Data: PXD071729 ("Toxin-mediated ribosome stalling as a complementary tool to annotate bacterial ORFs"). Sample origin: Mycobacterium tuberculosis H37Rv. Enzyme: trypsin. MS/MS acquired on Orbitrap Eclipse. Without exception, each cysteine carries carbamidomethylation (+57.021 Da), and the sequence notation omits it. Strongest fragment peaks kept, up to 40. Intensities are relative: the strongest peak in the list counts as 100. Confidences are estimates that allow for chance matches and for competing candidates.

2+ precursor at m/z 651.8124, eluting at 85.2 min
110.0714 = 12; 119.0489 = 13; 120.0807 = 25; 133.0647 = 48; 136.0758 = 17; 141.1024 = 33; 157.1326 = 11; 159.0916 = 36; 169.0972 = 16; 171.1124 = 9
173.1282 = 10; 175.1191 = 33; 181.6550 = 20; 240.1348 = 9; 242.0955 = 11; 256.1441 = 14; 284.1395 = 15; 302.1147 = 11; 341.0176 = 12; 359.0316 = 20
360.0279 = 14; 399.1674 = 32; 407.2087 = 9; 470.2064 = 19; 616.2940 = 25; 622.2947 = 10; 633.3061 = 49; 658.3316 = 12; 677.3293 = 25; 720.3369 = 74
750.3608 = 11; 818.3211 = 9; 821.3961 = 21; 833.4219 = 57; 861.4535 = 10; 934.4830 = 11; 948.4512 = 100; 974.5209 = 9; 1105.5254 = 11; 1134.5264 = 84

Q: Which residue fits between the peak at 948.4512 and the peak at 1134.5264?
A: The spacing of 186.0752 matches tryptophan (W), whose residue mass is 186.0793.

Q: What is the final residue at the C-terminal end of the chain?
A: Arginine [R].

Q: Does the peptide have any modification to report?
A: Nope.

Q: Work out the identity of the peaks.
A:
a2 141.1024
immonium W 159.0916
b2 169.0972
y1 175.1191
int PW-CO 256.1441
int PW 284.1395
int WD 302.1147
int PWD 399.1674
y3 407.2087
b4 470.2064
y10^2 616.2940
y5 633.3061
y6 720.3369
y7 833.4219
y8 948.4512
y9 1134.5264

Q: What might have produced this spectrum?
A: APWDLSPETMR (0.99)